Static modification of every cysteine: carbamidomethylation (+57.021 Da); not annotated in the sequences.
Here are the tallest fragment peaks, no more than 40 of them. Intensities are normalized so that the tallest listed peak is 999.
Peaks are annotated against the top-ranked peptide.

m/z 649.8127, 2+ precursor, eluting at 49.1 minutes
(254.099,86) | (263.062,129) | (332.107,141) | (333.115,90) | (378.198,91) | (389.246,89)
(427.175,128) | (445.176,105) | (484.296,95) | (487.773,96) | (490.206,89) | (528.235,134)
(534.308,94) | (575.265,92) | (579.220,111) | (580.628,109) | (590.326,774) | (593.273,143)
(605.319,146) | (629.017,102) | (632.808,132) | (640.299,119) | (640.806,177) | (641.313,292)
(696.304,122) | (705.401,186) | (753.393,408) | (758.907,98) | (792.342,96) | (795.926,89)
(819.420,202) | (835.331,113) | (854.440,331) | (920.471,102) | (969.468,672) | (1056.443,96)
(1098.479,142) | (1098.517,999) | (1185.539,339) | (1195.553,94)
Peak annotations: 590.326 = y5 | 753.393 = y6 | 854.440 = y7 | 969.468 = y8 | 1098.517 = y9 | 1185.539 = y10 | 593.273 = y10++ | 528.235 = b5-H2O | 640.806 = parent-H2O++ | 332.107 = int(SED)
Proposed peptide: LSEDTYGWTVK (0.99)
Modified residues: none
Elemental formula: C59H87N13O20
Explained intensity: 54%

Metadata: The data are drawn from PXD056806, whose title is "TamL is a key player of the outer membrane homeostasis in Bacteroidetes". The sample is from Flavobacterium johnsoniae. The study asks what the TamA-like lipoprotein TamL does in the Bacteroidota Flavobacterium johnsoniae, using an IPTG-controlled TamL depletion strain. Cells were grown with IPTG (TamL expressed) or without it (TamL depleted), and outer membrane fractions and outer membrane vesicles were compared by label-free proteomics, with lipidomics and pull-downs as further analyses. enzyme=trypsin. Analysis was carried out on timsTOF Pro.